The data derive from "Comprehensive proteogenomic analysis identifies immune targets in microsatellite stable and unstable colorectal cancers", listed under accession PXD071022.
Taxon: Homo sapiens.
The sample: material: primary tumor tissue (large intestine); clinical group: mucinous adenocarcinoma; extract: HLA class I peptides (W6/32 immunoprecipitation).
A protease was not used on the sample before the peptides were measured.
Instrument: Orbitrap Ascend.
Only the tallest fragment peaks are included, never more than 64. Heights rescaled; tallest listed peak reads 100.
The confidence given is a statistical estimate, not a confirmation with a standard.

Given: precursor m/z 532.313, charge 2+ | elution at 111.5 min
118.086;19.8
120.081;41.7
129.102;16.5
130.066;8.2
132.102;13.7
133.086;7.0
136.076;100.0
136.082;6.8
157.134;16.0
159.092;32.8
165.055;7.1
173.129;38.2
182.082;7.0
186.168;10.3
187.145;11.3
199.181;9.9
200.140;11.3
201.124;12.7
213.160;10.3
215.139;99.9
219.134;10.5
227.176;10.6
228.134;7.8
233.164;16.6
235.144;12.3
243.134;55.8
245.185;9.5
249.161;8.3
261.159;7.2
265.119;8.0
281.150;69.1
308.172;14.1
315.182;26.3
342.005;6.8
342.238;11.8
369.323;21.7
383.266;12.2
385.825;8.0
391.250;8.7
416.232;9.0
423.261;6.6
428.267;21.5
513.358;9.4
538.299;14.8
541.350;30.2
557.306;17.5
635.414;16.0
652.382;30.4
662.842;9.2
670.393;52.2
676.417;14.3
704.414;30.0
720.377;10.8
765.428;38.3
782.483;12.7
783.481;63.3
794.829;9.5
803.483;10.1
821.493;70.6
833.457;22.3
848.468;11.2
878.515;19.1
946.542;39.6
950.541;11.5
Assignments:
118.086 y1+
281.150 y2+
635.414 y5+
821.493 y6+
950.541 y7+
243.134 b2+
557.306 b4+
670.393 b5+
783.481 b6+
946.542 b7+
652.382 b5-H2O+
215.139 a2+
199.181 II-CO internal
227.176 II internal
315.182 WK internal
428.267 WKI internal
541.350 WKII internal
136.076 immonium Y
159.092 immonium W
Candidate peptides:
#1 LEWKIIYV	secure, 99%
Calculated mass: 1062.6114 Da
Share of listed intensity explained: 56%
Backbone bonds with an ion: 7 of 7
Precursor neutral mass: 1062.611 Da
Residues whose order the peaks leave open: none